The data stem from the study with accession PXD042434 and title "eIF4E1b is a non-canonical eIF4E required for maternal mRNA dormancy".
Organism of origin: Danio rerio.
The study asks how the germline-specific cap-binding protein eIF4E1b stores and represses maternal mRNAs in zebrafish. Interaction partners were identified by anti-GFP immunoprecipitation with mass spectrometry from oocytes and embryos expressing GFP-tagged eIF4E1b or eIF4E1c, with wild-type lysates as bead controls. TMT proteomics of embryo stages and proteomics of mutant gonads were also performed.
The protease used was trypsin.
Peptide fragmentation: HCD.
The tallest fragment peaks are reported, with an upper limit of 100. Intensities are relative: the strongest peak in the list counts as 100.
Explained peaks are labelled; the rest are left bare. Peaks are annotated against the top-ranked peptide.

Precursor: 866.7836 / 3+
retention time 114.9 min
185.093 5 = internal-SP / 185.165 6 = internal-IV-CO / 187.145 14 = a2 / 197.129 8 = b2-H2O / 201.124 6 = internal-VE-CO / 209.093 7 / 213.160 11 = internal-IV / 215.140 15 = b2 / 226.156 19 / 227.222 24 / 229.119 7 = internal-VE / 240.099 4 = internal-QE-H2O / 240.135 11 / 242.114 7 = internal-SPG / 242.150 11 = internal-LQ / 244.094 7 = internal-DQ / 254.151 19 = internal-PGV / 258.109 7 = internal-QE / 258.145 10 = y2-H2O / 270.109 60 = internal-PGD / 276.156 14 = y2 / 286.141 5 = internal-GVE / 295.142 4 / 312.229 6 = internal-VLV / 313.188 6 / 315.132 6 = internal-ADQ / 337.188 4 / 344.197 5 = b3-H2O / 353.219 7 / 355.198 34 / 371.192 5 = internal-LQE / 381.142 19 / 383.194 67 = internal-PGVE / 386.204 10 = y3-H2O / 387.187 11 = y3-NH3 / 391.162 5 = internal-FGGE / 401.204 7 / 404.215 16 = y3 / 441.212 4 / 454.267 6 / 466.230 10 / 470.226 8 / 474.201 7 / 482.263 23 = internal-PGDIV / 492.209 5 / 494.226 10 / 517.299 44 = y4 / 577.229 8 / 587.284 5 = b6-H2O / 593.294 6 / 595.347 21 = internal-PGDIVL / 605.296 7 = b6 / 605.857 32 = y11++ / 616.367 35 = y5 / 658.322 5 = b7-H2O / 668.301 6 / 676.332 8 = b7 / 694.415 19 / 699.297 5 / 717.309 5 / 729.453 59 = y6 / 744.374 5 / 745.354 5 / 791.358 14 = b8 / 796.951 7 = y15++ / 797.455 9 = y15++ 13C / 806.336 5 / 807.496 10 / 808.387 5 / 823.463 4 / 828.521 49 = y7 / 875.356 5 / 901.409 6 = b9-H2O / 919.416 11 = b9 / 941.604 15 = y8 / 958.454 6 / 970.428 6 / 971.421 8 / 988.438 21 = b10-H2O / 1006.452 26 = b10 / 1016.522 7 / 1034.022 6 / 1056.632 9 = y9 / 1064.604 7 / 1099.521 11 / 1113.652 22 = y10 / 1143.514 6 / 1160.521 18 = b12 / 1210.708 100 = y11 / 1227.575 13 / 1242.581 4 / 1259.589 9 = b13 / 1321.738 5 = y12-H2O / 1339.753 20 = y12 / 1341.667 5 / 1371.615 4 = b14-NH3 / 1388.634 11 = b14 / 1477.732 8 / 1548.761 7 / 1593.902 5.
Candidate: ITFGGEADQSPGVEPGDIVLVLQEK [0.99]
Mods: none
Formula: C115H184N28O40
Monoisotopic mass: 2597.3225 Da
Precursor error: +2.5 ppm
Explained intensity: 71%
Bonds covered: 18 of 24
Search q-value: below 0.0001
Species: Danio rerio
Measured neutral mass: 2597.329 Da